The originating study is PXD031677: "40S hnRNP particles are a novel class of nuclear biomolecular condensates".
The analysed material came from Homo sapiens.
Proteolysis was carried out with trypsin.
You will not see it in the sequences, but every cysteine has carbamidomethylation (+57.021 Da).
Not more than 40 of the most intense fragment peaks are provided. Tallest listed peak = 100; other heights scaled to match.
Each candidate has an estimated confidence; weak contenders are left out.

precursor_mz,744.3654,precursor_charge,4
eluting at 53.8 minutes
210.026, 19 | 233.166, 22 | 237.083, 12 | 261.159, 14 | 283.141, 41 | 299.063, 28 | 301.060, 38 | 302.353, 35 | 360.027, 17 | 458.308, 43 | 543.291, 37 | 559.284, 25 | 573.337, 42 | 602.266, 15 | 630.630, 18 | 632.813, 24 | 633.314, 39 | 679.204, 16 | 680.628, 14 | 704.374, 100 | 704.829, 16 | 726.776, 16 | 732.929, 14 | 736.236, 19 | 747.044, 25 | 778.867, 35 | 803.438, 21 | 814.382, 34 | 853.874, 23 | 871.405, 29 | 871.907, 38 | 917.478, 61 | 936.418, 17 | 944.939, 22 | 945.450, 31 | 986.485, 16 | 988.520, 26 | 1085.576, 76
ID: GHNCPKPVLNFYEANFPANVMDVIAR selected as M+1, 65%; GHNCPKPVLNFYEAN(+0.98)FPANVMDVIAR, 25%
Either deamidation, or the instrument picked a heavier isotope.
Taxon: Homo sapiens; Precursor neutral mass: 2973.432 Da (M+1 peak)
Fragment assignments (best match): 458.308: y4, 573.337: y5, 704.374: y6, 803.438: y7, 917.478: y8, 988.520: y9, 1085.576: y10, 543.291: y10++, 559.284: b10++, 632.813: b11++, 778.867: b13++, 814.382: b14++, 871.405: b15++, 944.939: b16++, 986.485: b9-NH3, 936.418: b16-NH3++, 283.141: internal-PAN, 633.314: b11++ isotope, 871.907: b15++ isotope